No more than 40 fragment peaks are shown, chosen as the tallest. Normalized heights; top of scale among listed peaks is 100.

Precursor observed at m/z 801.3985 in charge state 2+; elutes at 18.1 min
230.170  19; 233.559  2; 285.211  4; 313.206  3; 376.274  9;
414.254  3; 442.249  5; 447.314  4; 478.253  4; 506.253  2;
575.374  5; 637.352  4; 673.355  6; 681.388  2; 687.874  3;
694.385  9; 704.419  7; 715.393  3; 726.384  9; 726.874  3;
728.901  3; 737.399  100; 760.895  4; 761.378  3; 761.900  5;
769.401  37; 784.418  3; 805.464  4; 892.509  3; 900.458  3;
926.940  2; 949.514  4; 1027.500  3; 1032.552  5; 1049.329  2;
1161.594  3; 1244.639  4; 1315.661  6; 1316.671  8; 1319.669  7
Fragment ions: 230.170 (intact tag); 376.274 (y1); 442.249 (b2-CH4SO); 447.314 (y2); 478.253 (a2); 506.253 (b2); 575.374 (y3); 704.419 (y4); 769.401 (precursor-CH4SO++); 805.464 (y5); 892.509 (y6); 949.514 (y7); 1032.552 (y8-CH4SO); 1161.594 (y9-CH4SO)
Sequence: [TMT6plex]-M[Oxidation]EM[Oxidation]GSTEQAK[TMT6plex], good
Formula: C59[13C]8H114N14[15N]2O24S2
Precursor error: -1.1 ppm
Backbone bonds with an ion: 8 of 9
From protein: Chromosome alignment-maintaining phosphoprotein 1 (Champ1, Q8K327)
Residues: 661-670
Species: Mus musculus
Precursor neutral mass: 1600.782 Da
Order not fixed by the main ion series: M1-E2

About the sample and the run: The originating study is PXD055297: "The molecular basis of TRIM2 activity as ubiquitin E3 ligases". Organisms in this study: Homo sapiens and Mus musculus. The peptides result from digestion with trypsin. Fragmentation: HCD.